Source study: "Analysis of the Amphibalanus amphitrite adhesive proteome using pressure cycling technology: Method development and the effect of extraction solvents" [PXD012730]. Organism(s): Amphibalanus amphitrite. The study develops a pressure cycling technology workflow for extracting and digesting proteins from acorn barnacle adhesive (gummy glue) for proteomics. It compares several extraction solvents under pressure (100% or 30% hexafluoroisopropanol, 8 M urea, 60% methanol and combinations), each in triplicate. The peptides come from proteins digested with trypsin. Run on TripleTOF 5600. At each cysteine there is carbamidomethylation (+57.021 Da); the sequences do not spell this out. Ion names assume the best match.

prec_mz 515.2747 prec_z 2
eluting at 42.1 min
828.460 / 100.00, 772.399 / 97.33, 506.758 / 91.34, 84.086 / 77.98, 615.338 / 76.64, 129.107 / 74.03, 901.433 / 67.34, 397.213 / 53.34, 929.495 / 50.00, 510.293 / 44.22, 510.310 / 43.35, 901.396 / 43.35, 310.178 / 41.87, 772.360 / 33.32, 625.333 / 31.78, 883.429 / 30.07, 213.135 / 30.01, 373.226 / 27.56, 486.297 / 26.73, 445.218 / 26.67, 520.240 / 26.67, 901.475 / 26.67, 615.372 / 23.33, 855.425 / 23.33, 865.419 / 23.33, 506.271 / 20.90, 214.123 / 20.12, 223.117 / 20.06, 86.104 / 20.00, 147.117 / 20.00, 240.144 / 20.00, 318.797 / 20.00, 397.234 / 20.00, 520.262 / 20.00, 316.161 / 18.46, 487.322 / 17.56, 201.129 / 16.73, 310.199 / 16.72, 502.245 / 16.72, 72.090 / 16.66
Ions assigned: 147.117 = y1 +K, 310.178 = y2 +Y, 397.213 = y3 +S, 510.293 = y4 +I, 625.333 = y5 +D, 772.399 = y6 +F, 901.433 = y7 +E, 520.240 = b4, 883.429 = b7 +ISY, 129.107 = y1-H2O, 240.144 = b2-H2O, 502.245 = b4-H2O, 615.338 = b5-H2O, 865.419 = b7-H2O, 855.425 = a7, 506.271 = p-H2O++, 506.758 = p-NH3++, 201.129 = int IS
ID: KEFDISYK - 99%
Error: +16.5 ppm; Explained intensity: 53%; Bond coverage: 7 of 7; Protein: Apolipophorin (APLP_1, A0A6A4WKX6); Location: 3293-3300; Species: Amphibalanus amphitrite